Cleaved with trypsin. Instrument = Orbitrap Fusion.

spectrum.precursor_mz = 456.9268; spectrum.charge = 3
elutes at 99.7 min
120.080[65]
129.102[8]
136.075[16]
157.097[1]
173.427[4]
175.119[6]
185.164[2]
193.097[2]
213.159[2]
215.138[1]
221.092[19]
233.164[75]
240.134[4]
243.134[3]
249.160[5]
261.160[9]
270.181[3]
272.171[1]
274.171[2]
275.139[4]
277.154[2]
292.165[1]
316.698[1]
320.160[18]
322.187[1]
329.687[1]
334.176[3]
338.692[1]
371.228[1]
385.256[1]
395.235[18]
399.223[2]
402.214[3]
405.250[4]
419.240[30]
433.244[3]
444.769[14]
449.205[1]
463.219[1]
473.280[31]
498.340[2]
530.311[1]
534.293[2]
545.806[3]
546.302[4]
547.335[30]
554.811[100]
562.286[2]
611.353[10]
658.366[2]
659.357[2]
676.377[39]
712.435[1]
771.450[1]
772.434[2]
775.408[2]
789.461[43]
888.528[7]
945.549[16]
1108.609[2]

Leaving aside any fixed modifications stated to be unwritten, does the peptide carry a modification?
None to report.

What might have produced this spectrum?
FIYGVLEKPFR, 0.99

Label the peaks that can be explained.
554.811 is y9(2+), 233.164 is a2, 120.080 is imm(F), 789.461 is y6, 676.377 is y5, 473.280 is y8(2+), 547.335 is y4, 419.240 is y3, 221.092 is YG internal, 320.160 is YGV internal, 395.235 is y6(2+), 136.075 is imm(Y), 945.549 is y8, 444.769 is y7(2+), 611.353 is y10(2+), 261.160 is b2, 129.102 is GV-CO internal, 888.528 is y7, 175.119 is y1, 249.160 is IY-CO internal, 546.302 is y9-NH3(2+), 545.806 is y9-H2O(2+), 334.176 is IYG internal, 433.244 is IYGV internal, 243.134 is LE internal, 402.214 is y3-NH3, 270.181 is GVL internal, 185.164 is VL-CO internal, 658.366 is y5-H2O, 277.154 is IY internal, 193.097 is YG-CO internal, 399.223 is GVLE internal, 772.434 is y6-NH3, 213.159 is VL internal, 659.357 is y5-NH3, 274.171 is y4(2+), 1108.609 is y9, 338.692 is y5(2+), 329.687 is y5-H2O(2+), 157.097 is GV internal, 371.228 is LEK internal, 771.450 is y6-H2O, 215.138 is LE-CO internal, 530.311 is y4-NH3, 322.187 is y2